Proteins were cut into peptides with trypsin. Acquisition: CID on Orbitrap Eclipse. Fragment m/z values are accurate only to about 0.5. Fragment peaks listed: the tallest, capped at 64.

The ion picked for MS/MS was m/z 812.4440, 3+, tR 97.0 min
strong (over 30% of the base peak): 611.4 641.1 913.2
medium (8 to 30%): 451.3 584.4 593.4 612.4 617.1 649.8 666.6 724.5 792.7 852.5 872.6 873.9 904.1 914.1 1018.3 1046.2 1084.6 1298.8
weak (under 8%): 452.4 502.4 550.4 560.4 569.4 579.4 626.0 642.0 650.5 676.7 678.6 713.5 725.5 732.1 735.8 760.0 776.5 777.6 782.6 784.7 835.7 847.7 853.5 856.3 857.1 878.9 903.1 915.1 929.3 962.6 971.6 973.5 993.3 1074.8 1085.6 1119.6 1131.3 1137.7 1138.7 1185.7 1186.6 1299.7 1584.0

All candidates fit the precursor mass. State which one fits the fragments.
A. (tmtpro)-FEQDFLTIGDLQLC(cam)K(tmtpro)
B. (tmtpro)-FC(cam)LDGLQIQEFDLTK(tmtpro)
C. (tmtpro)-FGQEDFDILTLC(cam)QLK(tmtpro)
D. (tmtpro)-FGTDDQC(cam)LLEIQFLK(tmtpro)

Option A, (tmtpro)-FEQDFLTIGDLQLC(cam)K(tmtpro).

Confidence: secure, 99%
Peak annotations: b13++ = 913.2 | y2 = 611.4 | b8-H2O++ = 641.1 | y3 = 724.5 | y1 = 451.3 | b11++ = 792.7 | y4 = 852.5 | b7-H2O++ = 584.4 | b6 = 1084.6 | y2 M+1 = 612.4 | y8-H2O++ = 617.1 | b8 = 1298.8 | b13-H2O++ = 904.1 | b7++ or y2-H2O = 593.4 | b8++ = 649.8 | y7 = 1137.7 | b7 = 1185.7 | y3 M+1 = 725.5 | b6 M+1 = 1085.6 | b9++ = 678.6 | y7 M+1 = 1138.7 | b8 M+1 = 1299.7 | y7++ = 569.4 | b5 = 971.6 | y4 M+1 = 853.5 | y7-H2O = 1119.6 | y8++ = 626.0 | b7 M+1 = 1186.6 | b11 = 1584.0